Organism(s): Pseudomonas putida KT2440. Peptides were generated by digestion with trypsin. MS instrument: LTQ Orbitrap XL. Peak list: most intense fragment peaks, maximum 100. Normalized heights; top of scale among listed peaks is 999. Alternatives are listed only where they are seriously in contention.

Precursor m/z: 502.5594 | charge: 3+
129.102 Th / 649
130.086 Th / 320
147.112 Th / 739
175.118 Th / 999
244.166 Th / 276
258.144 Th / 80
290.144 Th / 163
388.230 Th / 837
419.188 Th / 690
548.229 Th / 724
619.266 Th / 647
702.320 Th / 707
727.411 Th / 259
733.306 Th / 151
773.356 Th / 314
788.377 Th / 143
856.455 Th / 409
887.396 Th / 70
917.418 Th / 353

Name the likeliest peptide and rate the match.
MVRDAEANAEEDR
Conf.: 99%
Could also be: none in contention

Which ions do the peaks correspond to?
  175.118 y1
  290.144 y2
  419.188 y3
  548.229 y4
  619.266 y5
  702.320 b6
  733.306 y6
  773.356 b7
  887.396 b8

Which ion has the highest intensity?
The peak at m/z 175.118 is assigned to y1, which represents the last residue (R), charge 1+.

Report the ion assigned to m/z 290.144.
The peak at m/z 290.144 is y2: the last 2 residues (DR), charge 1+.

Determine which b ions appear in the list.
b6, b7 and b8.

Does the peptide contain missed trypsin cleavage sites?
The number of missed sites is 1: after R3.